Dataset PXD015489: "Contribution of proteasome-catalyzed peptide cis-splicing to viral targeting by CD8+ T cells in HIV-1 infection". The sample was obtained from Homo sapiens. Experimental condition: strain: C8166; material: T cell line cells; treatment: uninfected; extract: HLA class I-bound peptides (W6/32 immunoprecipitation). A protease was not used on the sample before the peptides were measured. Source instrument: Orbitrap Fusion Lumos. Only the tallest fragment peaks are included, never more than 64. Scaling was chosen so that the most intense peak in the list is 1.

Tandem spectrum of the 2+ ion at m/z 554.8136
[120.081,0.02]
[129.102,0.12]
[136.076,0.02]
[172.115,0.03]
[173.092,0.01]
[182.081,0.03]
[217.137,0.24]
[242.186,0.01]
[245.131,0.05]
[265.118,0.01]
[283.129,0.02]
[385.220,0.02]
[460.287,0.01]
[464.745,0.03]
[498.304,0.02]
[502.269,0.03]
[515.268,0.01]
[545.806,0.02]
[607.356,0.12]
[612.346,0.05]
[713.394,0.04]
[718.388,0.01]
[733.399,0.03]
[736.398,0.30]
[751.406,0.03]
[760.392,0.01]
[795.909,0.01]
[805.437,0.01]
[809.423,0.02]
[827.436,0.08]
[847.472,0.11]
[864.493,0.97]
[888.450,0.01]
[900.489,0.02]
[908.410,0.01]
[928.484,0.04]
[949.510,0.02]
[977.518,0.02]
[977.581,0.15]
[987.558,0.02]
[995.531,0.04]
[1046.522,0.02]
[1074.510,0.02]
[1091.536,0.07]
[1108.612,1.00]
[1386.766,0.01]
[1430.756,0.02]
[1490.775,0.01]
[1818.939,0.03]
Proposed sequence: MIKEFRATL
Probability: 99%
Modifications: none; Formula: C50H85N13O13S; Mass error: +1.4 ppm; Intensity explained: 77%; Bonds covered: 7 of 8; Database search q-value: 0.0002; Source protein: Kinesin-like protein KIF2C (KIF2C, Q99661); Residues: 235-243; Organism: Homo sapiens; Measured neutral mass: 1107.613 Da; Order not shown by the fragments: A7-T8
Matched peaks:
F immonium: 120.08
internal-AT: 173.09
a2: 217.14
internal-IK: 242.19
b2: 245.13
y4: 460.29
b4: 502.27
precursor-H2O^2: 545.81
y5: 607.36
y6-H2O: 718.39
y6: 736.40
b6: 805.44
y7-NH3: 847.47
y7: 864.49
b8: 977.52
y8: 977.58
precursor: 1108.61
Further peaks fit a co-eluting peptide: RLDINTNTY (2+, m/z 555.28): y1 182.08, y2 283.13, b3 385.22, b4 498.30, b5 612.35, b6 713.39, b7 827.44, b8 928.48